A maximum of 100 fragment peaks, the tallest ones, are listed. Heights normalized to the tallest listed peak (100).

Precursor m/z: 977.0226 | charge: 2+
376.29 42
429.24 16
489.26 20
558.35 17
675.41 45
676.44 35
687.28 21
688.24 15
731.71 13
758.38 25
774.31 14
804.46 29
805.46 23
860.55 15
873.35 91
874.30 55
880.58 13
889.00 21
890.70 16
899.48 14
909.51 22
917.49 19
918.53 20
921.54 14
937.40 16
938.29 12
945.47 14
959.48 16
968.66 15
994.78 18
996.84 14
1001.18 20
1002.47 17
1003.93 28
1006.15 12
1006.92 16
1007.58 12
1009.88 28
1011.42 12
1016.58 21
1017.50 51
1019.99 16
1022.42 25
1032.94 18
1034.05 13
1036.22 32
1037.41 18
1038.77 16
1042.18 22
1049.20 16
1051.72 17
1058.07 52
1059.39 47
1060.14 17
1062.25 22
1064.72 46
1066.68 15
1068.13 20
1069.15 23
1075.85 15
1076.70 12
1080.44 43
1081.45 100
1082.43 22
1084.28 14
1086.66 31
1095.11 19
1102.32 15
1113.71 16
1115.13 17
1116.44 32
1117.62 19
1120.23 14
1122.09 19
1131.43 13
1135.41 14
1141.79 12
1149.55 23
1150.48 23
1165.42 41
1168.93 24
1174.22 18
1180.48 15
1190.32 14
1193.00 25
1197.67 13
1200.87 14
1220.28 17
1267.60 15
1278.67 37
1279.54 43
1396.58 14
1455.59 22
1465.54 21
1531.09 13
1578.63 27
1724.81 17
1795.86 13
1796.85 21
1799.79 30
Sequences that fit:
#1 [TMT6plex]-AQEEADYIEWLK[TMT6plex] - almost certain
Formula: C84[13C]8H139N17[15N]2O27
Precursor mass error: +0.5 ppm
Intensity explained: 22%
Cleavages seen: 10 of 11
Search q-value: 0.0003
From protein: Protein KRI1 homolog (KRI1, Q8N9T8)
Residues: 196-207
Species: Homo sapiens
Precursor neutral mass: 1952.031 Da
Assignments: y1 at 376.29; b2 at 429.24; y2 at 489.26; b3 at 558.35; y3 at 675.41; b4 at 687.28; b5 at 758.38; y4 at 804.46; b6 at 873.35; b6 isotope at 874.30; y5 at 917.49; y6 at 1080.44; b8-H2O at 1131.43; b8 at 1149.55; b9 at 1278.67

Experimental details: Organism(s): Homo sapiens. Recorded for this sample: strain: HEK293T; material: cells; extract: streptavidin pull-down of biotinylated proteins; mixed conditions: BioID2 alone, BioID2-polyGP, -polyGA, -polyPA, -polyGR, -polyPR, pools. The sample was digested using trypsin. Acquisition details: instrument Orbitrap Fusion Lumos, fragmentation CID. Expect fragment mass errors of up to 0.5 m/z.